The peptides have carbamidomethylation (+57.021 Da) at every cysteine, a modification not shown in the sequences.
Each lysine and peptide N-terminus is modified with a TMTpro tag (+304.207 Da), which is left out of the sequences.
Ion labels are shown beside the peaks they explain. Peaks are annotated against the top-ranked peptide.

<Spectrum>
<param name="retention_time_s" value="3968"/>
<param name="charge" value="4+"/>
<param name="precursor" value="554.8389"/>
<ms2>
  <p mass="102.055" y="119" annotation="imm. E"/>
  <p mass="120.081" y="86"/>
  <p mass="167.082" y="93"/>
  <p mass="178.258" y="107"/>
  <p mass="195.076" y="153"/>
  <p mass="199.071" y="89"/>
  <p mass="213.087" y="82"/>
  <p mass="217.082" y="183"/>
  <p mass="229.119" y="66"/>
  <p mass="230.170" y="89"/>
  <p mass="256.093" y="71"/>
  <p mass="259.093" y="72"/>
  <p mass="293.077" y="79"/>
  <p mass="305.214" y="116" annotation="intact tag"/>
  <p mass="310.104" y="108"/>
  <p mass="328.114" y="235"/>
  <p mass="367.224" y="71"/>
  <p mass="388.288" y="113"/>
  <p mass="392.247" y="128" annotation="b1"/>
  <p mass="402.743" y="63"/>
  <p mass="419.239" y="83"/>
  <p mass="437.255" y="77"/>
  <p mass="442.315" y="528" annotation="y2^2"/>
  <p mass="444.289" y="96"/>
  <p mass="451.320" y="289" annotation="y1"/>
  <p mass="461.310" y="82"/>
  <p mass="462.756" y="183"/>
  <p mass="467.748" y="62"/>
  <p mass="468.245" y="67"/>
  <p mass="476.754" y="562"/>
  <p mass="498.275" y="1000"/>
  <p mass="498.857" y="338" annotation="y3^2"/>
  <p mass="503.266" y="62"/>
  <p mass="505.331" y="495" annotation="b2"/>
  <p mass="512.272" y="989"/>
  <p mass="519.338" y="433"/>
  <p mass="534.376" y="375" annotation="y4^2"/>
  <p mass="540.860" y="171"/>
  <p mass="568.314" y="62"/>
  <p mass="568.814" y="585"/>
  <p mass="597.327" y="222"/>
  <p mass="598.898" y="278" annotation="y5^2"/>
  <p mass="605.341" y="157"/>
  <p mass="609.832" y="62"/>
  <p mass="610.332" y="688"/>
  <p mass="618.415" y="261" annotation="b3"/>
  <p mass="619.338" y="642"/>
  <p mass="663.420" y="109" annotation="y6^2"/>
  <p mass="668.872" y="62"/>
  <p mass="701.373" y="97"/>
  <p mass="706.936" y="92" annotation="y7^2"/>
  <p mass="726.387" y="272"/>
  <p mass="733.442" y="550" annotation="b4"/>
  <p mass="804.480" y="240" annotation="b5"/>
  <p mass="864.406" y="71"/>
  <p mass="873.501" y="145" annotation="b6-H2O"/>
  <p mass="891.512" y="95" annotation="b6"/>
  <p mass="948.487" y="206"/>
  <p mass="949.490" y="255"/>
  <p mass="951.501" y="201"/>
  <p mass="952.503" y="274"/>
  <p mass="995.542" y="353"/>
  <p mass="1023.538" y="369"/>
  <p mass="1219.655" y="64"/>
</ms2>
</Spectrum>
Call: SLLDASEEAIKK (0.99)
Modifications: only the fixed ones | Chemical formula: C80[13C]21H173N17[15N]6O30 | Precursor mass error: +0.9 ppm | Intensity explained: 29% | Bonds covered: 11 of 11 | From protein: Vinculin (Vcl, Q64727) | Protein positions: 721-732 | Stretches of unproven order: none

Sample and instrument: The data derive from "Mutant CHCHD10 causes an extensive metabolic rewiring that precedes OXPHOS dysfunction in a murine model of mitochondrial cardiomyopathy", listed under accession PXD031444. Organism: Mus musculus. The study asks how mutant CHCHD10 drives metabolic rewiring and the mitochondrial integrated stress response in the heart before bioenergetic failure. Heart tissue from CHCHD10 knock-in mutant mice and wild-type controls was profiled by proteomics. Sample details: material: heart. Digestion protease: trypsin. Fragmentation was carried out by HCD, with Orbitrap Fusion Lumos as the instrument.